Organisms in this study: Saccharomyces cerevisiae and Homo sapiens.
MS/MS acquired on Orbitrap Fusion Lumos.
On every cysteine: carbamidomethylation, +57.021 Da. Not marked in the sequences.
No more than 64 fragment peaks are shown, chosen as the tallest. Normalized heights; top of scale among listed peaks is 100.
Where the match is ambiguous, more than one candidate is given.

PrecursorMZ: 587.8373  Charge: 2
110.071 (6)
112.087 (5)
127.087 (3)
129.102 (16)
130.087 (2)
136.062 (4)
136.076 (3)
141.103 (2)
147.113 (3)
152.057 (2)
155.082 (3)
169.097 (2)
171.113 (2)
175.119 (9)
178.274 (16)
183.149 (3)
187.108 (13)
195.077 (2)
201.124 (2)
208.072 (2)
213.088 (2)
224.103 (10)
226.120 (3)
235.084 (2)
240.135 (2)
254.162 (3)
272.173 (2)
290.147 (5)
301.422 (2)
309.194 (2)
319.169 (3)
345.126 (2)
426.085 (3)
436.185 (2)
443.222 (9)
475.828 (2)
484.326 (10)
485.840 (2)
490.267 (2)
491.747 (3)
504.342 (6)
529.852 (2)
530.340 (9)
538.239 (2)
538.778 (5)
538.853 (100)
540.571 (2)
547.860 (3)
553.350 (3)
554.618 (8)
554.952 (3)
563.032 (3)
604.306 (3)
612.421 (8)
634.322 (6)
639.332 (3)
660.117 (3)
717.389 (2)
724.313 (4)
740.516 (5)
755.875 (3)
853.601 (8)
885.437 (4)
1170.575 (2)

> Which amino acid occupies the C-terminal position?
Arginine (R)

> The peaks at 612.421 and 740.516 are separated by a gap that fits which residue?
A difference of 128.095 is observed; it matches lysine (K), residue mass 128.095.

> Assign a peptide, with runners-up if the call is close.
S[Phospho]GPIKKPVLR
Confidence in the match: near certain, 99%

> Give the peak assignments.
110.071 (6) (?)
112.087 (5) (R-NH3 immonium)
127.087 (3) (GP-CO internal)
129.102 (16) (?)
130.087 (2) (?)
136.062 (4) (?)
136.076 (3) (?)
141.103 (2) (?)
147.113 (3) (?)
152.057 (2) (?)
155.082 (3) (GP internal)
169.097 (2) (?)
171.113 (2) (?)
175.119 (9) (y1)
178.274 (16) (?)
183.149 (3) (?)
187.108 (13) (?)
195.077 (2) (?)
201.124 (2) (?)
208.072 (2) (?)
213.088 (2) (?)
224.103 (10) (b3-H3PO4)
226.120 (3) (?)
235.084 (2) (?)
240.135 (2) (?)
254.162 (3) (?)
272.173 (2) (?)
290.147 (5) (?)
301.422 (2) (?)
309.194 (2) (?)
319.169 (3) (?)
345.126 (2) (?)
426.085 (3) (?)
436.185 (2) (?)
443.222 (9) (?)
475.828 (2) (y8²⁺)
484.326 (10) (y4)
485.840 (2) (?)
490.267 (2) (?)
491.747 (3) (?)
504.342 (6) (y9²⁺)
529.852 (2) (?)
530.340 (9) (?)
538.239 (2) (?)
538.778 (5) (?)
538.853 (100) (parent-H3PO4²⁺)
540.571 (2) (?)
547.860 (3) (?)
553.350 (3) (?)
554.618 (8) (?)
554.952 (3) (?)
563.032 (3) (?)
604.306 (3) (?)
612.421 (8) (y5)
634.322 (6) (?)
639.332 (3) (?)
660.117 (3) (?)
717.389 (2) (?)
724.313 (4) (?)
740.516 (5) (y6)
755.875 (3) (?)
853.601 (8) (y7)
885.437 (4) (?)
1170.575 (2) (?)